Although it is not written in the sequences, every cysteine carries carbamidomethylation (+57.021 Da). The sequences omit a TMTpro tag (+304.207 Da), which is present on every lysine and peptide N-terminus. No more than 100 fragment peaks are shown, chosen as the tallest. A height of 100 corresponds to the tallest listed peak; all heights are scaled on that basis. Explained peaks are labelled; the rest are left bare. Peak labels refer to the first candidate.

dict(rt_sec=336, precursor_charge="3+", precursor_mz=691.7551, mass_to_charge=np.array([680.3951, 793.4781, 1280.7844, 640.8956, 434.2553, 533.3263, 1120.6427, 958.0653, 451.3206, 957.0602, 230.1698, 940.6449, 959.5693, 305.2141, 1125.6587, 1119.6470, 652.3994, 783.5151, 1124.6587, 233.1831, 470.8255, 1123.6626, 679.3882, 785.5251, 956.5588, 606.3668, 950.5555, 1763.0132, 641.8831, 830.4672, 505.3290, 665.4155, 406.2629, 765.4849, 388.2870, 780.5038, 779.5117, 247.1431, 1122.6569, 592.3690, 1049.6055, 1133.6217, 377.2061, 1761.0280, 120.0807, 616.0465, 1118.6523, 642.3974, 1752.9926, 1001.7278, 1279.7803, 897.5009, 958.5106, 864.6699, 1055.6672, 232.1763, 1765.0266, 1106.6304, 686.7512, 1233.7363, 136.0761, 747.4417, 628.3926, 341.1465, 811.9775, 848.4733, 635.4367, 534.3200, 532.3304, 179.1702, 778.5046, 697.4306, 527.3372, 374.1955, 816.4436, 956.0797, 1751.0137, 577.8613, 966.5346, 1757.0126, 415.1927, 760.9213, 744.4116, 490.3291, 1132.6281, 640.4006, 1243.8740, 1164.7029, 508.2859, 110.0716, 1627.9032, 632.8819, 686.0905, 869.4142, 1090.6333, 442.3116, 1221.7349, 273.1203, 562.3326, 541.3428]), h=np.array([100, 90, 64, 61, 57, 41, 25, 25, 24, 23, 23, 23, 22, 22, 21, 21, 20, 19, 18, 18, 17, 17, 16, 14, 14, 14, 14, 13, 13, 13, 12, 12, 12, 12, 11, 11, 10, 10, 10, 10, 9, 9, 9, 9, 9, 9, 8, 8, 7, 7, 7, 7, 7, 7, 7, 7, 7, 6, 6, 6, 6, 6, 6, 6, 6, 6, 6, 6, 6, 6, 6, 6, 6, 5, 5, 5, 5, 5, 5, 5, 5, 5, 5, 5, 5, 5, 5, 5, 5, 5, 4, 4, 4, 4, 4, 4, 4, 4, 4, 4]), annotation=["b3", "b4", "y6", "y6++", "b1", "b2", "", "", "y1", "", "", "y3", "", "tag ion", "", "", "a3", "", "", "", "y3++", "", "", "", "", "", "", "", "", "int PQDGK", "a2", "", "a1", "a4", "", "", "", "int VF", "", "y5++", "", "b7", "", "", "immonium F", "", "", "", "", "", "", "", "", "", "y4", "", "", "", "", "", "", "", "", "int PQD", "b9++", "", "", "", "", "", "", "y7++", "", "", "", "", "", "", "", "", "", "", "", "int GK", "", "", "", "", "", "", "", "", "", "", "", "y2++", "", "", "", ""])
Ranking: {"EVFIPQDGKK": "99%"}
Intensity explained: 48%
Cleavages seen: 9 of 9
Taxon: Homo sapiens

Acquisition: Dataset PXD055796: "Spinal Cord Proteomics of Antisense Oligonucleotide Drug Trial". Species of origin: Homo sapiens. Recorded for this sample: run type: fraction series; material: spinal cord tissue; extract: high-pH reversed-phase peptide fraction; fraction: 06. The peptides result from digestion with trypsin. MS/MS on Orbitrap Astral, fragmentation by HCD.